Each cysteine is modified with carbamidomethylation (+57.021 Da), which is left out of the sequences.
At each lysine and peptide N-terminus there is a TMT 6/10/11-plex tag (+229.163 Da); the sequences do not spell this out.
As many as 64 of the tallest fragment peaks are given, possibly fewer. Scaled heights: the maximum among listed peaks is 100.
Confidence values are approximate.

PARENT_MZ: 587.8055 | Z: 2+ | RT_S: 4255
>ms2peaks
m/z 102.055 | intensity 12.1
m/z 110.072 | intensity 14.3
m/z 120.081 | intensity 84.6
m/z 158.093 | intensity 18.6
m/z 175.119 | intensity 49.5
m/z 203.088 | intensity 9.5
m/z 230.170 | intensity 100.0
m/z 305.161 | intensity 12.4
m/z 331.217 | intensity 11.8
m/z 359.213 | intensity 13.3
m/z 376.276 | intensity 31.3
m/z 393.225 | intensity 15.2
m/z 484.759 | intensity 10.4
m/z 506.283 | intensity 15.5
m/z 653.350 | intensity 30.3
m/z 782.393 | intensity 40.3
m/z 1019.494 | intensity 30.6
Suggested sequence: EFFEAFR
Chance of being right: 98%
Modifications: only the fixed ones | Elemental formula: C54[13C]4H80N11[15N]O14 | Calculated mass: 1173.6021 Da | Mass error: -4.9 ppm | Intensity explained: 81% | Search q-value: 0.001 | Observed mass: 1173.596 Da | Residues whose order the peaks leave open: A5-F6
Labelled peaks: {"imm E": 102.055, "imm F": 120.081, "y1-NH3": 158.093, "y1": 175.119, "whole tag": 230.170, "y2-NH3": 305.161, "a1": 331.217, "b1": 359.213, "y3": 393.225, "b2": 506.283, "b3": 653.350, "b4": 782.393}

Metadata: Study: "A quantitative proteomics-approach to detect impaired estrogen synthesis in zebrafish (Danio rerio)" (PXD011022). The material is from Danio rerio. Recorded for this sample: material: liver; time: 21 days exposure. Digestion enzyme: trypsin. The mass spectrometer was Q Exactive.